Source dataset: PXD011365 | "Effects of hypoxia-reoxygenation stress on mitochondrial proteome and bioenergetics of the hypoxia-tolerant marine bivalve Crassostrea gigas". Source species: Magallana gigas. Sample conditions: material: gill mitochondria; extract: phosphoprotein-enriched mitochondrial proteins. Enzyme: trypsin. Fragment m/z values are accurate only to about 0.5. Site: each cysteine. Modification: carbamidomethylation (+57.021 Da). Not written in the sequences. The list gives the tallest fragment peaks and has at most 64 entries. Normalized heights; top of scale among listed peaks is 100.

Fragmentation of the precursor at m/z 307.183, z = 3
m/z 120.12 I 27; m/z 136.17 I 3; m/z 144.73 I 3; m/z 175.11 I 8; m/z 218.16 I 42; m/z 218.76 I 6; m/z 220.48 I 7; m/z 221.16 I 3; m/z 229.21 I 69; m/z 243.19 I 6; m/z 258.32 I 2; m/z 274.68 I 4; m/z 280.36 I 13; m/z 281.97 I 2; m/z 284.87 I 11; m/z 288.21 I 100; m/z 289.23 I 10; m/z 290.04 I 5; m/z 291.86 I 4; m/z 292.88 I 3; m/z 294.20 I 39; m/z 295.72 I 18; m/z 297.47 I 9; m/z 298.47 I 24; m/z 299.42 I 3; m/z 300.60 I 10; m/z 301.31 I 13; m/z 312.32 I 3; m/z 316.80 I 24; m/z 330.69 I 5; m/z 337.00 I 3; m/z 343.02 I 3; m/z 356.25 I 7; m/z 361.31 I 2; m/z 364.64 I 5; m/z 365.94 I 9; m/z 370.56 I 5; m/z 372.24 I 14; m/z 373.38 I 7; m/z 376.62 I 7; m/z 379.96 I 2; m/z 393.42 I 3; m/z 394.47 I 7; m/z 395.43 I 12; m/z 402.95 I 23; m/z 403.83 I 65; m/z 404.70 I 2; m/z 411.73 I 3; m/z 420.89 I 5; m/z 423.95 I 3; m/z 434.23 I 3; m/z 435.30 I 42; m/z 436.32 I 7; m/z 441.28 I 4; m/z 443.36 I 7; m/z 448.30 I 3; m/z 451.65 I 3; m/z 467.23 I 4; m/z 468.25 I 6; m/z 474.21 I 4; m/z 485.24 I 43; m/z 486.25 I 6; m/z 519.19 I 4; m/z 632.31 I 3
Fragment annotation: 120.12: immonium F | 175.11: y1 | 218.16: y3^2 | 274.68: y4^2 | 288.21: y2 | 301.31: precursor-H2O^3 | 316.80: b5^2 | 372.24: b3 | 435.30: y3 | 436.32: y3+i | 485.24: b4 | 486.25: b4+i | 632.31: b5
Possible identities:
#1 NKEIFLR | moderate, 80%
Measured neutral mass: 918.527 Da